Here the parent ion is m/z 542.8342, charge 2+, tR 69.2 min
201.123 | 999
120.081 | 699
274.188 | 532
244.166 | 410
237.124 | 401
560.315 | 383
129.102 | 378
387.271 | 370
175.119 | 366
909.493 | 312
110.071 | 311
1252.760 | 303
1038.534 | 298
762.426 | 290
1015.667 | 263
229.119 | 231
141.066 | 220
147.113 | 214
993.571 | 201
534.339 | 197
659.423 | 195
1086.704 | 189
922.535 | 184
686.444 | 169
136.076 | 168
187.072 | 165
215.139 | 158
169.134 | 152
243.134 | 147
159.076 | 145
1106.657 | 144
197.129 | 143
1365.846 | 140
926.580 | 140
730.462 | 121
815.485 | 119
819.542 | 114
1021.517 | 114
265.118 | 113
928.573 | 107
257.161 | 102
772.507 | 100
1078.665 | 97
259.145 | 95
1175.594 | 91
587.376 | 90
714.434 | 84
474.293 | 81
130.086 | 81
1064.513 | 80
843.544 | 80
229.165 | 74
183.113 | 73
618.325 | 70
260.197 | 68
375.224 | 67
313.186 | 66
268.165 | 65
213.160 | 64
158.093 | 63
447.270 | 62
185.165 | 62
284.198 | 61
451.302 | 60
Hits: {"GVLEVLVLDK": "90%"}
Calculated monoisotopic mass: 1083.6540 Da
Mass error: -0.1 ppm
Matched intensity: 11%
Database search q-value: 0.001
Measured neutral mass: 1083.654 Da
Cleavage: one end was not made by the enzyme
Marked peaks:
* 129.102 = a2
* 130.086 = y1-NH3
* 147.113 = y1
* 375.224 = y3
* 474.293 = y4
* 587.376 = y5
* 686.444 = y6
* 815.485 = y7
* 928.573 = y8

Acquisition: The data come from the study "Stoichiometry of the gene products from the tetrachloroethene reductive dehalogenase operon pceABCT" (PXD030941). Digest: trypsin. Instrument for these spectra: Orbitrap Exploris 480.